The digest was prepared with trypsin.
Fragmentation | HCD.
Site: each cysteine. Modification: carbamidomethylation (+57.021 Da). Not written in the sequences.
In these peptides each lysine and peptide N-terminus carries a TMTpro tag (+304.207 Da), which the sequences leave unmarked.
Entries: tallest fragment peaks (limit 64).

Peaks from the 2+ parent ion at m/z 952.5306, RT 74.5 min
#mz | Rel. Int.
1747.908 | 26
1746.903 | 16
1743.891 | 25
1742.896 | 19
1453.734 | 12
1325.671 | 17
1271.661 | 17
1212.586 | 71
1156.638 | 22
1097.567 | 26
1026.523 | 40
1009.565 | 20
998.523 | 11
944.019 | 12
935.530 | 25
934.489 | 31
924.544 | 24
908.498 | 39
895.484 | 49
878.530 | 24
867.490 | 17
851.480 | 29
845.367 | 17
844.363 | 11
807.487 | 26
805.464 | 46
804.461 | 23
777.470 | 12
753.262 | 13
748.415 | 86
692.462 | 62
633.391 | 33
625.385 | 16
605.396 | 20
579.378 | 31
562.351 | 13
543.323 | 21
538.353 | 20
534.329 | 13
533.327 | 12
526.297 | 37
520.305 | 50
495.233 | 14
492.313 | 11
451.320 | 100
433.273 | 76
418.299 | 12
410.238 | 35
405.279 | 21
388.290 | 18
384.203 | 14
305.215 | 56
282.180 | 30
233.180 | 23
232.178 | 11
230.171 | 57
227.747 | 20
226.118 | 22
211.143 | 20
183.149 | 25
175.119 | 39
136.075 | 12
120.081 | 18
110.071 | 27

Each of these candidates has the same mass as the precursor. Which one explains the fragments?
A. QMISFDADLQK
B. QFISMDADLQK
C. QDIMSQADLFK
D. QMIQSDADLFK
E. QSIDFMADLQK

(E)
Matched b and y ions: 11 for A, 11 for B, 3 for C, 4 for D and 18 for E.

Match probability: 99%
Fragment annotation: 451.32 y1, 748.42 b4, 433.27 b1, 1212.59 b8, 692.46 y3, 305.22 intact tag, 520.31 b2, 895.48 b5, 1026.52 b6, 633.39 b3, 579.38 y2, 1097.57 b7, 807.49 y4, 878.53 y5, 1156.64 y7, 405.28 a1, 1009.57 y6, 605.40 a3, 120.08 immonium F, 1271.66 y8, 867.49 a5, 1325.67 b9, 562.35 y2-NH3, 944.02 precursor-NH3++, 1453.73 b10, 998.52 a6, 492.31 a2